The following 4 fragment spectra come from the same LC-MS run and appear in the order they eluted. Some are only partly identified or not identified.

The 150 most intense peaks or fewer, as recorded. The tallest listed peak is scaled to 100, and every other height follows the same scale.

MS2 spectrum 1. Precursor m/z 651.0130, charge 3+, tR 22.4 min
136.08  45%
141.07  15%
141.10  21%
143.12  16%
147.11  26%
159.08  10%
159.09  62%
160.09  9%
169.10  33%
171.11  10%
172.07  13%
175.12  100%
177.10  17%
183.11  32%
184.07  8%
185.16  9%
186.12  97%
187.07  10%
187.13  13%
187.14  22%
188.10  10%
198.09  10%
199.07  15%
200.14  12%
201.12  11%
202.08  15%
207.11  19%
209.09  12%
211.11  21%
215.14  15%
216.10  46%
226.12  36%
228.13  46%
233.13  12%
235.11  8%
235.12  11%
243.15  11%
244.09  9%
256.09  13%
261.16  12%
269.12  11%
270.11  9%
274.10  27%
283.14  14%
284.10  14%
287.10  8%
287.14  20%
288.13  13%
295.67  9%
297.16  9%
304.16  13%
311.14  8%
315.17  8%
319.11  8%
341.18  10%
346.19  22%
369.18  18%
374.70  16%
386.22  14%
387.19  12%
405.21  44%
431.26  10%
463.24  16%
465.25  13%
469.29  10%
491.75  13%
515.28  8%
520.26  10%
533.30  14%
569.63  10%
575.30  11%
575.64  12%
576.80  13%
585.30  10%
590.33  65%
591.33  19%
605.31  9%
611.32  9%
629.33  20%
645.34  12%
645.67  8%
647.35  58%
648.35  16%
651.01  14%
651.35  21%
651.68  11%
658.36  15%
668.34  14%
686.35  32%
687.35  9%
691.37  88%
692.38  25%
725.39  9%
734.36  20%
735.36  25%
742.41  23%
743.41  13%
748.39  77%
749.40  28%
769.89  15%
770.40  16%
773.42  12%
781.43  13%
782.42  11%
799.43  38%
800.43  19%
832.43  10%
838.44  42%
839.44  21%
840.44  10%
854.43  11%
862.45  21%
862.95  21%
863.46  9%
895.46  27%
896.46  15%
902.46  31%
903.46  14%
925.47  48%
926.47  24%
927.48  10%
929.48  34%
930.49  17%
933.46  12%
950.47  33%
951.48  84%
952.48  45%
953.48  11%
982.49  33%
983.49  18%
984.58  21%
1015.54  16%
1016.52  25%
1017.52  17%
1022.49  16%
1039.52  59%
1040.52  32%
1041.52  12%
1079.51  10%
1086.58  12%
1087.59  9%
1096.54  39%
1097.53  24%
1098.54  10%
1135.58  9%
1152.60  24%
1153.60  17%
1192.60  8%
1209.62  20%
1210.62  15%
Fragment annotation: {"175.12": "y1+ +R", "304.16": "y2+ +E", "405.21": "y3+ +T", "533.30": "y4+ +K", "590.33": "y5+ +G", "295.67": "y5++", "691.37": "y6+ +T", "346.19": "y6++", "838.44": "y7+ +F", "925.47": "y8+ +S", "463.24": "y8++", "1039.52": "y9+ +N", "520.26": "y9++", "1152.60": "y10+ +L", "576.80": "y10++", "769.89": "y14++", "862.45": "y15++ +K[Carbamidomethyl]", "575.30": "y15+++", "228.13": "b2+ +LN", "585.30": "b5+ +K[Carbamidomethyl]GD", "686.35": "b6+ +T", "799.43": "b7+ +I", "287.14": "y2-NH3+", "1022.49": "y9-NH3+", "1135.58": "y10-NH3+", "211.11": "b2-NH3+", "668.34": "b6-H2O+", "200.14": "a2+", "645.34": "prec-NH3+++", "651.01": "prec+++", "256.09": "internal-GDT-H2O", "274.10": "internal-GDT", "297.16": "internal-LNS-H2O", "315.17": "internal-LNS", "387.19": "internal-GDTI", "575.64": "y15+++ 13C", "591.33": "y5+ 13C", "645.67": "prec-NH3+++ 13C", "651.35": "prec+++ 13C", "651.68": "prec+++ 13C2", "687.35": "b6+ 13C", "692.38": "y6+ 13C", "770.40": "y14++ 13C", "800.43": "b7+ 13C", "839.44": "y7+ 13C", "840.44": "y7+ 13C2", "862.95": "y15++ 13C", "863.46": "y15++ 13C2", "926.47": "y8+ 13C", "927.48": "y8+ 13C2", "1040.52": "y9+ 13C", "1041.52": "y9+ 13C2", "1153.60": "y10+ 13C"}
What it could be: {"LNK[Carbamidomethyl]GDTILNSFTGKTER": 0.70}

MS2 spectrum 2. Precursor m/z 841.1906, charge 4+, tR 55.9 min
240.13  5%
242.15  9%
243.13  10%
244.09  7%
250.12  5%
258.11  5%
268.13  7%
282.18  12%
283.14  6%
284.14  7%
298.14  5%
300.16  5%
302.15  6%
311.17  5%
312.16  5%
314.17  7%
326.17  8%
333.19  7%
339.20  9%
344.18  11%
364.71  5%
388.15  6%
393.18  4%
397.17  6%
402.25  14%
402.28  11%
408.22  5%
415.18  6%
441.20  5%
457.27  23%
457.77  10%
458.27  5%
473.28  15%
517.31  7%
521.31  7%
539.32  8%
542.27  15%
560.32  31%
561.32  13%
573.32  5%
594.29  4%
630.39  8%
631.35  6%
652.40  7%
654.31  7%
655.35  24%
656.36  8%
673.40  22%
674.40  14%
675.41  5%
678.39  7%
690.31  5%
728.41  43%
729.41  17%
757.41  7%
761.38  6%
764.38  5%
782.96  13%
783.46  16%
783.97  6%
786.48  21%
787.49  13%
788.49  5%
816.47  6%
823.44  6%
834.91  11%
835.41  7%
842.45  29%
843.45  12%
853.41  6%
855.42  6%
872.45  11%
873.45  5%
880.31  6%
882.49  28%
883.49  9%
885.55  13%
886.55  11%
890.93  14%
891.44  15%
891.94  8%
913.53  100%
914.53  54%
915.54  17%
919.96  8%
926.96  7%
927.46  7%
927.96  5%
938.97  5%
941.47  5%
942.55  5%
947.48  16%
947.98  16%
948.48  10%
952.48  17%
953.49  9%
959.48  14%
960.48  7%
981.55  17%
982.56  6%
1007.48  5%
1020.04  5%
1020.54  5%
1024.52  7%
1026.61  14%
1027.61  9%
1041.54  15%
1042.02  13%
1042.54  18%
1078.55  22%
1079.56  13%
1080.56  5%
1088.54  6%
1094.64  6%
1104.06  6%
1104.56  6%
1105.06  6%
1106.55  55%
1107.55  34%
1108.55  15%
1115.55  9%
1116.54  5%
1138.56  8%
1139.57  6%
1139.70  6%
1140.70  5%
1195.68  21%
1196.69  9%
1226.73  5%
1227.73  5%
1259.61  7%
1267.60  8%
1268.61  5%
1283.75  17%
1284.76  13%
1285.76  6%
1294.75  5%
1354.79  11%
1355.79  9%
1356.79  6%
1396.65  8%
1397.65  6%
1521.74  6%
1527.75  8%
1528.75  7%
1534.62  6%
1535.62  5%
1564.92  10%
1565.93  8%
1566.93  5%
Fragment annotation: {"333.19": "y3+ +ASR", "560.32": "y5+ +NI", "631.35": "y6+ +A", "728.41": "y7+ +P", "364.71": "y7++", "1041.54": "y10+ +QAN", "542.27": "b5+", "655.35": "b6+ +L", "823.44": "b8+ +PA", "952.48": "b9+ +E", "1138.56": "b10+ +W", "1267.60": "b11+ +E", "1396.65": "b12+ +E", "855.42": "b15++ +KAN", "890.93": "b16++ +A", "594.29": "b16+++", "947.48": "b17++ +I", "1104.06": "b20++ +IAE", "1024.52": "y10-NH3+", "690.31": "b12-NH3++", "938.97": "b17-NH3++", "282.18": "internal-LPA", "283.14": "internal-ANP", "298.14": "internal-PAE", "314.17": "internal-IAE", "326.17": "internal-DLP", "561.32": "y5+ 13C", "656.36": "b6+ 13C", "729.41": "y7+ 13C", "891.44": "b16++ 13C", "891.94": "b16++ 13C2", "947.98": "b17++ 13C", "948.48": "b17++ 13C2", "953.49": "b9+ 13C", "1104.56": "b20++ 13C", "1105.06": "b20++ 13C2", "1139.57": "b10+ 13C", "1268.61": "b11+ 13C", "1397.65": "b12+ 13C"}
What it could be: {"RVNGDLPAEWEEKANAIIAELQANPANIASR selected as M+1": 0.99}

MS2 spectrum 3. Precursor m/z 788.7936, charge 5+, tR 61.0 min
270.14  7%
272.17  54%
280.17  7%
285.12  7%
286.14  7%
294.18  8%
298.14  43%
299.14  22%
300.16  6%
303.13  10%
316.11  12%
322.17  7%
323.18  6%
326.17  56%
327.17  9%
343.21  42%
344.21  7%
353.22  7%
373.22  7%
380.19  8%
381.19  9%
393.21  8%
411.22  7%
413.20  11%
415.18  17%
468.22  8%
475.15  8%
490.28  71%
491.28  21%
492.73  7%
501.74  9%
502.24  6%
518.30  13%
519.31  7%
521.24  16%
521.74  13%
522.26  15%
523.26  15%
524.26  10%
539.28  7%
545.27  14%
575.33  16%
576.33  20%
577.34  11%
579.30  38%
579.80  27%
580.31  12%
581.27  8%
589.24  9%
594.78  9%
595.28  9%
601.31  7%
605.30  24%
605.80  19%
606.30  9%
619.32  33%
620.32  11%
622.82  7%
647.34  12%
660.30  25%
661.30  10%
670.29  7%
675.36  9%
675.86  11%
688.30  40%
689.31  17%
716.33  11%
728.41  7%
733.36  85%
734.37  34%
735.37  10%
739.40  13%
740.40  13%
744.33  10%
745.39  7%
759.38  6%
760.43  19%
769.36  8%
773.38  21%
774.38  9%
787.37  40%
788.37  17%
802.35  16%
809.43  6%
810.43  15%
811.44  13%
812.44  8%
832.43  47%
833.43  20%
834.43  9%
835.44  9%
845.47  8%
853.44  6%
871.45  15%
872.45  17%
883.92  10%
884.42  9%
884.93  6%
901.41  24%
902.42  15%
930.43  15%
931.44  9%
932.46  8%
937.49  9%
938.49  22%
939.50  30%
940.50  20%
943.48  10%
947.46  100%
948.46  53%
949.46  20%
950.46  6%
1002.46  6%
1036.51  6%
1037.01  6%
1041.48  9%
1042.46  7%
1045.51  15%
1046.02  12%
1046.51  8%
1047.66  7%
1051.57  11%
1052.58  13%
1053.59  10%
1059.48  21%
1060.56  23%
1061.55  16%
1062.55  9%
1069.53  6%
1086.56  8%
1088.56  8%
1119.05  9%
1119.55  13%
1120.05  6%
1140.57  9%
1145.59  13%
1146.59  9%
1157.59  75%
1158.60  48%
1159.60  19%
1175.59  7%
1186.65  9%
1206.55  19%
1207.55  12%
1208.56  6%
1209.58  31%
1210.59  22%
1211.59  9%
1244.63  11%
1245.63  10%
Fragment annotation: {"272.17": "y2+ +PR", "343.21": "y3+ +A", "490.28": "y4+ +F", "619.32": "y5+ +E", "733.36": "y6+ +N", "832.43": "y7+ +V", "947.46": "y8+ +D", "1157.59": "y10+ +PI", "579.30": "y10++", "1244.63": "y11+ +S", "622.82": "y11++", "381.19": "b4+", "468.22": "b5+ +S", "688.30": "b7+ +GY", "901.41": "b9+ +VN", "1002.46": "b10+ +T", "501.74": "b10++", "1059.48": "b11+ +G", "1206.55": "b12+ +F", "1045.51": "b20++", "1119.05": "b21++ +F", "1175.59": "b22++ +L", "601.31": "y5-H2O+", "716.33": "y6-NH3+", "930.43": "y8-NH3+", "522.26": "y9-NH3++", "1140.57": "y10-NH3+", "670.29": "b7-H2O+", "769.36": "b8-H2O+", "492.73": "b10-H2O++", "1041.48": "b11-H2O+", "1042.46": "b11-NH3+", "521.24": "b11-H2O++", "594.78": "b12-H2O++", "802.35": "b16-NH3++", "1036.51": "b20-H2O++", "285.12": "internal-TNS-H2O", "286.14": "internal-VDA", "300.16": "internal-AEV", "303.13": "internal-TNS", "316.11": "internal-DAE", "326.17": "internal-PID", "413.20": "internal-SPID", "415.18": "internal-VDAE", "518.30": "internal-LKEF", "539.28": "internal-PIDVN", "327.17": "internal-PID 13C", "344.21": "y3+ 13C", "491.28": "y4+ 13C", "502.24": "b10++ 13C", "519.31": "internal-LKEF 13C", "521.74": "b11-H2O++ 13C", "579.80": "y10++ 13C", "580.31": "y10++ 13C2", "595.28": "b12-H2O++ 13C", "620.32": "y5+ 13C", "689.31": "b7+ 13C", "734.37": "y6+ 13C", "735.37": "y6+ 13C2", "833.43": "y7+ 13C", "834.43": "y7+ 13C2", "835.44": "y7+ 13C3", "902.42": "b9+ 13C", "931.44": "y8-NH3+ 13C", "948.46": "y8+ 13C", "949.46": "y8+ 13C2", "950.46": "y8+ 13C3", "1037.01": "b20-H2O++ 13C", "1046.02": "b20++ 13C", "1046.51": "b20++ 13C2", "1119.55": "b21++ 13C", "1120.05": "b21++ 13C2", "1158.60": "y10+ 13C", "1159.60": "y10+ 13C2", "1207.55": "b12+ 13C", "1208.56": "b12+ 13C2", "1245.63": "y11+ 13C"}
What it could be: {"VSGHSGYVNTGFVDAEVLKEFLETNSPIDVNEFAPR selected as M+2": 0.98}

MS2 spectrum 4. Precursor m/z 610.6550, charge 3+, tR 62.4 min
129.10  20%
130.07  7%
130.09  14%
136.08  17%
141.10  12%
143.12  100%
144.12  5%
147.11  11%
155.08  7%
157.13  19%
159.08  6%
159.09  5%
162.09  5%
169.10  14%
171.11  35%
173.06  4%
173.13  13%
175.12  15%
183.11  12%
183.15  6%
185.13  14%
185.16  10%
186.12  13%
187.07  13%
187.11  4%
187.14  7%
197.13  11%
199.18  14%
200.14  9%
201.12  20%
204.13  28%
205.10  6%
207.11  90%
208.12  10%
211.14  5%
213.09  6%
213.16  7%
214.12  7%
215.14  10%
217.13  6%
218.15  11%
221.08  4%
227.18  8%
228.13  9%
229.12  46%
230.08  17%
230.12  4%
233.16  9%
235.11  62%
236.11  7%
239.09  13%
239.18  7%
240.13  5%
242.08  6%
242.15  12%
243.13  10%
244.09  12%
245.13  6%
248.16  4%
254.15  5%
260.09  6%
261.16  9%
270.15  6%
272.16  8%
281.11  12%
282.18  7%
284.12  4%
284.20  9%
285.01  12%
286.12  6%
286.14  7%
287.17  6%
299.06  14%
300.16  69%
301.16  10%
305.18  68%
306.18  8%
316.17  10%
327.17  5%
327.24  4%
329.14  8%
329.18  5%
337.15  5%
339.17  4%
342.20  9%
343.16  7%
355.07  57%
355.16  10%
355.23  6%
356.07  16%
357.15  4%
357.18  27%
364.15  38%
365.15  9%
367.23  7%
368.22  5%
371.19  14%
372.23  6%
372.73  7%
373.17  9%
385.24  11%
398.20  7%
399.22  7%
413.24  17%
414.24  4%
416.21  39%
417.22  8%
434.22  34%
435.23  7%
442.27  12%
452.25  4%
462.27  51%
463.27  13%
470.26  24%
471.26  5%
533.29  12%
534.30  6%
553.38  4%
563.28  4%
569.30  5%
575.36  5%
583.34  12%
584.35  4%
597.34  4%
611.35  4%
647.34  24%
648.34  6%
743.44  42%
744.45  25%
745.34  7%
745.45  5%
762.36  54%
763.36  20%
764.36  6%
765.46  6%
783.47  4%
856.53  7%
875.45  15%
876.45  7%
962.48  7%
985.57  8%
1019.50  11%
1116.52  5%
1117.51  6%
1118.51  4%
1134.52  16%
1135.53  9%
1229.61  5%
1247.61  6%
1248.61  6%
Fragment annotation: {"204.13": "y1+ +K[Carbamidomethyl]", "305.18": "y2+ +T", "434.22": "y3+ +E", "533.29": "y4+ +V", "647.34": "y5+ +N", "762.36": "y6+ +D", "875.45": "y7+ +I", "962.48": "y8+ +S", "1019.50": "y9+ +G", "1134.52": "y10+ +D", "1247.61": "y11+ +L", "171.11": "b2+ +GI", "284.20": "b3+ +I", "399.22": "b4+ +D", "470.26": "b5+ +A", "583.34": "b6+ +I", "186.12": "y1-H2O+", "187.11": "y1-NH3+", "287.17": "y2-H2O+", "416.21": "y3-H2O+", "745.34": "y6-NH3+", "373.17": "y6-NH3++", "1116.52": "y10-H2O+", "1117.51": "y10-NH3+", "1229.61": "y11-H2O+", "452.25": "b5-H2O+", "143.12": "a2+", "442.27": "a5+", "242.08": "internal-DGS-H2O", "260.09": "internal-DGS", "286.14": "internal-LDG", "300.16": "internal-IDA", "329.14": "internal-DNV", "342.20": "internal-IID", "343.16": "internal-IDN", "413.24": "internal-IIDA", "144.12": "a2+ 13C", "301.16": "internal-IDA 13C", "306.18": "y2+ 13C", "414.24": "internal-IIDA 13C", "417.22": "y3-H2O+ 13C", "435.23": "y3+ 13C", "471.26": "b5+ 13C", "534.30": "y4+ 13C", "584.35": "b6+ 13C", "648.34": "y5+ 13C", "763.36": "y6+ 13C", "764.36": "y6+ 13C2", "876.45": "y7+ 13C", "1118.51": "y10-NH3+ 13C", "1135.53": "y10+ 13C", "1248.61": "y11+ 13C"}
What it could be: {"GIIDAILDGSIDNVETK[Carbamidomethyl]": 0.60}

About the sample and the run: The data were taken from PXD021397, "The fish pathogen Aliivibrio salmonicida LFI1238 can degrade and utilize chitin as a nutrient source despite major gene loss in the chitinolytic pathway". Organism of origin: Aliivibrio salmonicida LFI1238. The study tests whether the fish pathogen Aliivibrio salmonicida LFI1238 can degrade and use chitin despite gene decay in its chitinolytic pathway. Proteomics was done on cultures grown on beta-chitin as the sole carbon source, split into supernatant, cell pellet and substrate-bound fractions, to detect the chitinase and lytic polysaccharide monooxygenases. Recorded for this sample: strain: LFI1238; medium: minimal medium with 1% beta-chitin as sole carbon source; time: mid-exponential phase. Proteolysis was carried out with trypsin. Fragment spectra were generated by HCD and measured on Q Exactive.